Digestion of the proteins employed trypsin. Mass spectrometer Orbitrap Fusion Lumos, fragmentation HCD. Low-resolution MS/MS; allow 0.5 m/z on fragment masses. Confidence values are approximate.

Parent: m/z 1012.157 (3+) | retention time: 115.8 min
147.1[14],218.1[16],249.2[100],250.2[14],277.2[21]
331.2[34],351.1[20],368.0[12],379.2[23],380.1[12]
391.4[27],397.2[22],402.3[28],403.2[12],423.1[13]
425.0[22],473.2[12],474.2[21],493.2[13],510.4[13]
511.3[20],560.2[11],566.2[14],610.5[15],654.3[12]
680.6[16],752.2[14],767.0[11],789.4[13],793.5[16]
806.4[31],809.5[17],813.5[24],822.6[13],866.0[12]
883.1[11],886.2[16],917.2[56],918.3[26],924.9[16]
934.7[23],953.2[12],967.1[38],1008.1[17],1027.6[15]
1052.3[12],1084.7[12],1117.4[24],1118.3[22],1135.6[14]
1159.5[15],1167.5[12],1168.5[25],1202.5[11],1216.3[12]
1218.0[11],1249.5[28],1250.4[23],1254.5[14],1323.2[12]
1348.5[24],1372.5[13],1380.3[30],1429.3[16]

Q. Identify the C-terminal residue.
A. K, that is, lysine.

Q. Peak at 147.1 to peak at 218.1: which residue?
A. Difference 71.0, in line with alanine (A) (residue mass 71.0).

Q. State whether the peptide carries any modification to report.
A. Yes. To report: oxidation on M18.

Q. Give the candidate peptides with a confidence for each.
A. LYGGFYTDWVSGGQWNHM[+15.9949]LGYLAALAK
Estimated confidence: 99%

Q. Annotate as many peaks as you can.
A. y1 147.1, y2 218.1, a2 249.2, b2 277.2, y3 331.2, y4 402.3, y5 473.2, y8-17 789.4, y8 806.4, y17^2 or b8 917.2, y20^2 1117.4, y21^2 1167.5, b10 1202.5, y22^2 1249.5

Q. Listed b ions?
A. b2 and b10.

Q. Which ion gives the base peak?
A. That's a2 at m/z 249.2, in other words the first 2 residues (LY), charge 1+, minus CO.